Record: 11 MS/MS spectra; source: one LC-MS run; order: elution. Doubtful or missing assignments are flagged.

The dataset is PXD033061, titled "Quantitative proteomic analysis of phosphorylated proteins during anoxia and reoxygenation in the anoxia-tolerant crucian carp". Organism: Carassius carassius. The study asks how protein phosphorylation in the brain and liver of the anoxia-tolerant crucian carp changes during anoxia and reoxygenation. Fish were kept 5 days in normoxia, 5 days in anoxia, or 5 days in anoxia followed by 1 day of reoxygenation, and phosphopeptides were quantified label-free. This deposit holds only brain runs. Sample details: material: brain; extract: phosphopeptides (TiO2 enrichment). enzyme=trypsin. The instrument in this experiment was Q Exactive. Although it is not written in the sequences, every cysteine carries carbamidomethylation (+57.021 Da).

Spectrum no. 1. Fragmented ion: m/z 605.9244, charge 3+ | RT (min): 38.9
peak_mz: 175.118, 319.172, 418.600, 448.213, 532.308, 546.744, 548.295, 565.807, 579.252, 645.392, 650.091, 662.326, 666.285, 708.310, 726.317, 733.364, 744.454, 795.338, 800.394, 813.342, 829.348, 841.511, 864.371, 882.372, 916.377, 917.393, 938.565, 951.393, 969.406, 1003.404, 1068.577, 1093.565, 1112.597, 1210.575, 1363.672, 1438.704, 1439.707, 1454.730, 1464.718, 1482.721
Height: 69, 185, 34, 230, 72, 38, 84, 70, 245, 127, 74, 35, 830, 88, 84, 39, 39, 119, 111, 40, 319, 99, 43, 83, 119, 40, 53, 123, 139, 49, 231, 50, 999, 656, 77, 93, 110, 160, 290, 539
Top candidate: SRTT[+79.9663]SLSSSYSMEGSR (very low) / SRT[+79.9663]TSLSSSYSMEGSR (very low) / SRTTS[+79.9663]LSSSYSMEGSR (very low) / S[+79.9663]RTTSLSSSYSMEGSR (very low)
The fragments leave the site open.
Protein: Protein NDRG2 (LOC113041674, A0A6P6J6Y2)
Residues: 326-341
Observed mass: 1814.751 Da
What each peak is, assuming the first: 175.118 y1; 319.172 y3; 448.213 y4; 579.252 y5; 666.285 y6; 708.310 b6-18; 726.317 b6; 795.338 b7-18; 813.342 b7; 829.348 y7; 882.372 b8-18; 916.377 y8; 969.406 b9-18; 1003.404 y9

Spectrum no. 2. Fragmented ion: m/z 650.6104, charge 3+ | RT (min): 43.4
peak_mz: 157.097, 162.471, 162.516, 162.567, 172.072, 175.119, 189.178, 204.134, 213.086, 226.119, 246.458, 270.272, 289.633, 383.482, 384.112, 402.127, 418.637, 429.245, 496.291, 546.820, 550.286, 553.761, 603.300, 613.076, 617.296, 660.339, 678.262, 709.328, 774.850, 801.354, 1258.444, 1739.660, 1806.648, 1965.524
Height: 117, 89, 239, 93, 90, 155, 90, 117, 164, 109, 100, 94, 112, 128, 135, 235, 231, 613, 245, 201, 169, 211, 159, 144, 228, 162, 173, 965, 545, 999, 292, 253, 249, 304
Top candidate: DDGNMPDVPAHPCDPQGK (fairly high)
Calculated monoisotopic mass: 1948.8044 Da
Error: +2.6 ppm
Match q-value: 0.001
Protein: NADH dehydrogenase [ubiquinone] 1 alpha subcomplex subunit 3 (ndufa3, A0A6P6LLX7)
Residues: 58-75
Observed mass: 1948.809 Da
What each peak is: 172.072 int(GN); 204.134 y2; 213.086 int(PD); 226.119 int(PQ); 384.112 b4-18; 402.127 b4; 429.245 y4; 553.761 y10(2+); 678.262 int(PAHPCD); 709.328 y13(2+); 774.850 y14(2+); 801.354 y7

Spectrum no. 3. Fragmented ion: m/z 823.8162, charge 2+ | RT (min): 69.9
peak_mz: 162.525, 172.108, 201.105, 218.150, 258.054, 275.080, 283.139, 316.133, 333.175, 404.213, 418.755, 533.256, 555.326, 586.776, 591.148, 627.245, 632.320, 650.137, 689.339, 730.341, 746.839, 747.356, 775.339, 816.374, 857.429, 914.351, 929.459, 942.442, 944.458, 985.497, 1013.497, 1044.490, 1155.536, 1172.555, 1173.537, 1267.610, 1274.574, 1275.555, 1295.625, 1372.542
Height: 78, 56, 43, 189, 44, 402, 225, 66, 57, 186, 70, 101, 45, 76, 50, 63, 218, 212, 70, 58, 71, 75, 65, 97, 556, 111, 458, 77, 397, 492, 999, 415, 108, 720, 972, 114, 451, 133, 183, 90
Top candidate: NCTEDLS[+79.9663]DVEADAK (high)
Calculated monoisotopic mass: 1645.6179 Da
Error: -0.0 ppm
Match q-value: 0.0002
Observed mass: 1645.618 Da
What each peak is: 218.150 y2; 258.054 b2-17; 275.080 b2; 333.175 y3; 404.213 y4; 533.256 y5; 627.245 y11-18(2+); 632.320 y6; 747.356 y7; 816.374 y8-98; 914.351 y8; 929.459 y9-98; 1044.490 y10-98; 1173.537 y11-98; 1274.574 y12-98; 1372.542 y12

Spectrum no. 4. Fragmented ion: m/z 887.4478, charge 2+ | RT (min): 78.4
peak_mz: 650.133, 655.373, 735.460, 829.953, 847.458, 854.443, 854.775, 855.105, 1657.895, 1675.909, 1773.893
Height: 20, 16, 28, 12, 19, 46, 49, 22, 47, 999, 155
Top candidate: AQS[+79.9663]VTEETLPIPRPR (very low) / AQSVT[+79.9663]EETLPIPRPR (very low) / AQSVTEET[+79.9663]LPIPRPR (very low)
The fragments leave the site open.
Observed mass: 1772.881 Da
What each peak is, assuming the first: 735.460 y6; 1773.893 p

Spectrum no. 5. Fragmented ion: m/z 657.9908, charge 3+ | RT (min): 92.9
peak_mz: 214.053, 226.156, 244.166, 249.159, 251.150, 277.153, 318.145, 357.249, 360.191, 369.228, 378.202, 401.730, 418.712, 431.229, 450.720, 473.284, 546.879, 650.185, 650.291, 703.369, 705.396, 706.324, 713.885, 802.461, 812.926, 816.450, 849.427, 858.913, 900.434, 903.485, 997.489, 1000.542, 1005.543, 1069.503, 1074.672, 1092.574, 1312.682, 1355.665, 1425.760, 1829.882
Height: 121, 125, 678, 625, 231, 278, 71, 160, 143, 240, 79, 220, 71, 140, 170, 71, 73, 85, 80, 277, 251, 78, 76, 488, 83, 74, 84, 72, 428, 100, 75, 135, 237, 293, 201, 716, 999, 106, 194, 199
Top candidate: LYTAIGYSGSS[+79.9663]HNLALPK (low) / LYTAIGYSGS[+79.9663]SHNLALPK (very low)
The fragments leave the site open.
Observed mass: 1970.951 Da
What each peak is, assuming the first: 226.156 y2-18; 244.166 y2; 249.159 a2; 277.153 b2; 357.249 y3; 360.191 b3-18; 378.202 b3; 431.229 b4-18; 1005.543 y10-98; 1092.574 y11-98; 1312.682 y13-98; 1425.760 y14-98

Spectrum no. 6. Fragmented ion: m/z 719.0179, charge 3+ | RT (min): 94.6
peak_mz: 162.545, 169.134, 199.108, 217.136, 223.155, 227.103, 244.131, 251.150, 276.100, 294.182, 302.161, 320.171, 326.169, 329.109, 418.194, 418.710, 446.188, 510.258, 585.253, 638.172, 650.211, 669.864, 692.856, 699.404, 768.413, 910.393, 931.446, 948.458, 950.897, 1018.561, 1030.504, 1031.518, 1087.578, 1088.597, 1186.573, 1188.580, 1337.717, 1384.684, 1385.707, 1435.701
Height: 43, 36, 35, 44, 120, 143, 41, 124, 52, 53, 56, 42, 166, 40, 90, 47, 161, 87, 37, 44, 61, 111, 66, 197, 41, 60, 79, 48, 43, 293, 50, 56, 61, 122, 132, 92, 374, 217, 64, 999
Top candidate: SDSGVPEVPVSADDTPEVLNK (fairly high)
Calculated monoisotopic mass: 2154.0328 Da
Error: -0.4 ppm
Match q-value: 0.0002
Protein: Phosphatidate cytidylyltransferase (LOC113048873, A0A6P6K647)
Residues: 41-61
Observed mass: 2154.032 Da
What each peak is: 244.131 y2-17; 329.109 b4-18; 418.194 a5; 446.188 b5; 692.856 y13(2+); 699.404 y6; 1030.504 y9; 1188.580 y11; 1384.684 y13

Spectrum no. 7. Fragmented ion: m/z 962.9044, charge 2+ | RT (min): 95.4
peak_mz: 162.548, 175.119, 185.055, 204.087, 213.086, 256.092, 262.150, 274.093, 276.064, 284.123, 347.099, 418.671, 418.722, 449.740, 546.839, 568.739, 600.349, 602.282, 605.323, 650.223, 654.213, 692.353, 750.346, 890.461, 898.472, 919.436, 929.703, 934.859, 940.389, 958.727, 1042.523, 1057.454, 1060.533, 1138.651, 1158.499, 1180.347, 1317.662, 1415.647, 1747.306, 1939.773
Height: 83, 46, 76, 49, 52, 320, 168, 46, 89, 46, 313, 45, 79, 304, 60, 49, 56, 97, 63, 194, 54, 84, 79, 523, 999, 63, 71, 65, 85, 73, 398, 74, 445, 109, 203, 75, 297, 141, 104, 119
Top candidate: DCAYGSITS[+79.9663]PTSTLESR (high)
Calculated monoisotopic mass: 1923.7921 Da
Error: +1.1 ppm
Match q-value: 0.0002
Observed mass: 1923.794 Da
What each peak is: 175.119 y1; 262.150 y2; 276.064 b2; 347.099 b3; 605.323 y5; 654.213 b6; 692.353 y6; 890.461 y8; 1057.454 y9; 1060.533 y10-98; 1158.499 y10; 1317.662 y13-98; 1415.647 y13

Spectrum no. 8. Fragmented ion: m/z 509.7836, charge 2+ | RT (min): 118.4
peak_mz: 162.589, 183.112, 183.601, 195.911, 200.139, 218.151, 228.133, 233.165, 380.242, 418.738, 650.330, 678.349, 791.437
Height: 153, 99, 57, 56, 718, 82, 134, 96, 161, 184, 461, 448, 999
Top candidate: NLLTDMLAK (fairly high)
Calculated monoisotopic mass: 1017.5529 Da
Error: -0.2 ppm
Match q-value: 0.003
Protein: Receptor expression-enhancing protein (LOC113109540, A0A6P6Q649)
Residues: 17-25
Observed mass: 1017.553 Da
What each peak is: 200.139 a2; 218.151 y2; 228.133 b2; 678.349 y6; 791.437 y7

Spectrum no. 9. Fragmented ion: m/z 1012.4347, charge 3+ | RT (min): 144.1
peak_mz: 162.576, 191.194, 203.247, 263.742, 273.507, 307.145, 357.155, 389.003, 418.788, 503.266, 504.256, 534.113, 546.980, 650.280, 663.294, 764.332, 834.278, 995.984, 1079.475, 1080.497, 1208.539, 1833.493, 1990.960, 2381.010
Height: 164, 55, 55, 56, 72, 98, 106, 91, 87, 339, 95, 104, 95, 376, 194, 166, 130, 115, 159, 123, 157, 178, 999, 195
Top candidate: [+42.0106]-AEYS[+79.9663]DEDITDRPSLLESDLTCPVCK (fairly high)
Calculated monoisotopic mass: 3034.2825 Da
Error: -0.1 ppm
Protein: Tripartite motif containing 35-28 (trim35-28, A0A6P6R5G5)
Residues: 2-26
Observed mass: 3034.282 Da
What each peak is: 307.145 y2; 503.266 y4; 663.294 y5; 764.332 y6; 834.278 b7-98; 995.984 y17(2+); 1079.475 y9; 1208.539 y10; 1990.960 y17

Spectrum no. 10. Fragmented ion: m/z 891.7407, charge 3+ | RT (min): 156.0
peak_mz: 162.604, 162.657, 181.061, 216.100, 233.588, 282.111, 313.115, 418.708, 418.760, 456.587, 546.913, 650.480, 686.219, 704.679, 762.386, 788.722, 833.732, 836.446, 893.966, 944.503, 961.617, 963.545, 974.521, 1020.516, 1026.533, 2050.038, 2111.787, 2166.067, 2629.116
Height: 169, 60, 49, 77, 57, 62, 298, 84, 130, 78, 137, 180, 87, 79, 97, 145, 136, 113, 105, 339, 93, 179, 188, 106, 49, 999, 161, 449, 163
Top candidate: DPS[+79.9663]QDYTDSTGVNLHEFLVNTLK (medium) / DPSQDY[+79.9663]TDSTGVNLHEFLVNTLK (very low)
The fragments leave the site open.
Observed mass: 2672.200 Da
What each peak is, assuming the first: 282.111 b3-98; 836.446 y15(2+); 893.966 y16(2+); 944.503 y17(2+); 963.545 y8; 2166.067 y19

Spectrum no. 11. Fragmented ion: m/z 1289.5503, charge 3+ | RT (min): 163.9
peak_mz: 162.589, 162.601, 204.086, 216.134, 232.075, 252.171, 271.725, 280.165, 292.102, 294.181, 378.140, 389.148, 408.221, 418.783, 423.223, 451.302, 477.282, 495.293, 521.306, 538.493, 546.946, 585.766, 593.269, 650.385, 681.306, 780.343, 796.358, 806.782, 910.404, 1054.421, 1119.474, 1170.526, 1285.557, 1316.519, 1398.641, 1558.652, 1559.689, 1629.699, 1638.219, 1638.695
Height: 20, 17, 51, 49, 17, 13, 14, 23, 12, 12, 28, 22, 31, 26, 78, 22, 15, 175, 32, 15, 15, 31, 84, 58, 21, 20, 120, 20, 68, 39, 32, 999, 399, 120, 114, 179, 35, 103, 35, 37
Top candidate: SKS[+79.9663]PLPPLDEEDEEFDDTLACLDPYNCDLNFK (fairly high)
Calculated monoisotopic mass: 3865.6264 Da
Error: +0.7 ppm
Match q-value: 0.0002
Protein: Heterogeneous nuclear ribonucleoprotein U (LOC113120822, A0A6P6RMD4)
Residues: 189-220
Observed mass: 3865.629 Da
What each peak is: 216.134 b2; 232.075 int(AC); 294.181 y2; 378.140 int(S[+79.9663]PL); 389.148 int(CLD); 408.221 y3; 423.223 int(PPLD); 495.293 b5-98; 521.306 y4; 585.766 y9(2+); 593.269 b5; 681.306 int(PPLDEE); 796.358 y6; 910.404 y7; 1054.421 b18-17(2+); 1119.474 b19(2+); 1170.526 y9; 1285.557 y10; 1398.641 y11; 1558.652 y12; 1629.699 y13